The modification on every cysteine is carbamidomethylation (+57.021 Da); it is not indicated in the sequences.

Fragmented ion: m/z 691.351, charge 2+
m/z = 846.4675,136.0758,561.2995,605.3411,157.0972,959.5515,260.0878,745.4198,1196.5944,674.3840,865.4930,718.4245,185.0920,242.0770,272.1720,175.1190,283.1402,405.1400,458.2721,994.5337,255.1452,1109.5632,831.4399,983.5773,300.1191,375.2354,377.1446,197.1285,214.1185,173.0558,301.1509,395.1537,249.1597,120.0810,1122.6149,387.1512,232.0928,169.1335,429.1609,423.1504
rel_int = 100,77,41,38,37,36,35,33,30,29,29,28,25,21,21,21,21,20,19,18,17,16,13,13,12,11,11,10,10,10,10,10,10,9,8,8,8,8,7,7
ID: DGSYITAIGELSR, 0.99
Intensity explained: 53%; Cleavages seen: 9 of 12; Observed mass: 1380.687 Da; Order not fixed by the main ion series: D1-G2, G9-E10, L11-S12
Annotation:
- y_1, 175.1190
- y_3, 375.2354
- y_5, 561.2995
- y_6, 674.3840
- y_7, 745.4198
- y_8, 846.4675
- y_9, 959.5515
- y_10, 1122.6149
- b_2, 173.0558
- b_3, 260.0878
- b_4, 423.1504
- b_3-H2O, 242.0770
- b_4-H2O, 405.1400
- a_3, 232.0928
- a_4, 395.1537
- imm. Y, 136.0758

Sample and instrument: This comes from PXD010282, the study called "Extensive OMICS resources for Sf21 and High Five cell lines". Species in the dataset: Spodoptera frugiperda and Trichoplusia ni. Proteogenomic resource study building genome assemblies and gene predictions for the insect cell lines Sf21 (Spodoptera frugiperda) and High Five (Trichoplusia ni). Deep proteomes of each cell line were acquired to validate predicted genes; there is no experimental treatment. The proteins were cleaved with trypsin. Charge deconvolution was applied to those fragments whose charge was readable.